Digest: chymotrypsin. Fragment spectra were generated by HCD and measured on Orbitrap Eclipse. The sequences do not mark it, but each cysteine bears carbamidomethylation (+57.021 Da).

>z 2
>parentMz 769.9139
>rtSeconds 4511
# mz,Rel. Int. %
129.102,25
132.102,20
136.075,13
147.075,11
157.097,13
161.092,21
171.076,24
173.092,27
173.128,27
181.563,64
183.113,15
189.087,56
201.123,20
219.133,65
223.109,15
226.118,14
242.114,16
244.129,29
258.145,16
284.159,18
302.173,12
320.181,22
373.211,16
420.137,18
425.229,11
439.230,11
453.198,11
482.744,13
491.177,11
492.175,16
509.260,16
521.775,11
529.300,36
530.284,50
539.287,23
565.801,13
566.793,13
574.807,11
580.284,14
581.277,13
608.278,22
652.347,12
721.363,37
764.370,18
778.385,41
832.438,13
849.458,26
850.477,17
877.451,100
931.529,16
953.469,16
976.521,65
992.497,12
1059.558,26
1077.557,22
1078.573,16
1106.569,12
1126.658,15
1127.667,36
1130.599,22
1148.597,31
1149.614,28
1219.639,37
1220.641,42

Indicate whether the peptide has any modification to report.
No, there is none to report.

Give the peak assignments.
877.451,b8
219.133,y2
976.521,b9
189.087,internal-TS
530.284,b10-H2O^2
1220.641,b12 iso1
778.385,b7
1219.639,b12
721.363,b6
1148.597,b11
244.129,internal-TAA
173.092,internal-TA
1059.558,b10-H2O
849.458,a8
129.102,internal-GV-CO
171.076,internal-TS-H2O
539.287,b10^2
320.181,y3
1077.557,b10
608.278,b5
1130.599,b11-H2O
161.092,internal-TS-CO
132.102,y1
201.123,y2-H2O
373.211,y4-H2O
580.284,a5
226.118,internal-TAA-H2O
565.801,b11-H2O^2
157.097,internal-GV
302.173,y3-H2O
439.230,b8^2
574.807,b11^2

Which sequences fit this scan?
LNDQHLGVVTAATSL, probability 0.99

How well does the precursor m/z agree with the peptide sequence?
The calculated m/z equals 769.9123; accordingly, the error equals +2.1 ppm.